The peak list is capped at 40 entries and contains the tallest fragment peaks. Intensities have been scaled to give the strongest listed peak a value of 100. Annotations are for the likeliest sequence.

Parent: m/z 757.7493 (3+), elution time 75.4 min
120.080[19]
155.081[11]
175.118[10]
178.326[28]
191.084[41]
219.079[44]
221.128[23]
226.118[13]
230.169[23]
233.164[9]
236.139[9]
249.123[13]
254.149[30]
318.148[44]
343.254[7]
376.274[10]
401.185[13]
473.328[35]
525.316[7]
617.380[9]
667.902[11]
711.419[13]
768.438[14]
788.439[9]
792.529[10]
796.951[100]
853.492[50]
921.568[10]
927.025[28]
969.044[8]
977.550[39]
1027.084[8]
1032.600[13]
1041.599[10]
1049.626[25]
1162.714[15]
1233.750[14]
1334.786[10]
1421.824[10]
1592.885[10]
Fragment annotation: y12++ at 796.95, y13++ at 853.49, b2 at 219.08, b3 at 318.15, a2 at 191.08, y15++ at 977.55, b3-CH4SO at 254.15, y14++ at 927.03, y6 at 1049.63, cleaved tag at 230.17, internal-TF-CO at 221.13, Imm-F at 120.08, y7 at 1162.71, y8 at 1233.75, y11++ at 768.44, b4-H2O at 401.19, y6-NH3 at 1032.60, y10++ at 711.42, internal-TF at 249.12, b2-CH4SO at 155.08, y9++ at 667.90, y1 at 175.12, y10 at 1421.82, y5 at 921.57, y12 at 1592.89, y9 at 1334.79, y4 at 792.53, y12-NH3++ at 788.44, y8++ at 617.38, y15-NH3++ at 969.04, y16++ at 1027.08, y6++ at 525.32
Putative peptide: M[+15.9949]AVTFIGNSTAIQELFK[+229.1629]R
Confidence: near certain
Molecular formula: C99[13C]4H168N25[15N]O29S
Explained intensity: 85%
Backbone bonds with an ion: 14 of 17
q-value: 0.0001
From protein: Tubulin beta chain (TUBB, P07437)
Observed mass: 2270.226 Da
Residues the ladder does not order: M1-A2, L15-K17

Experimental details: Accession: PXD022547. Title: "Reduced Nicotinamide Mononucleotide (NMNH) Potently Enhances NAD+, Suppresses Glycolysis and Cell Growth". Origin (species): Homo sapiens. Experimental condition: material: cultured cells. The proteins had been digested by trypsin. Instrument used: Orbitrap Fusion Lumos. Fragmentation used: HCD.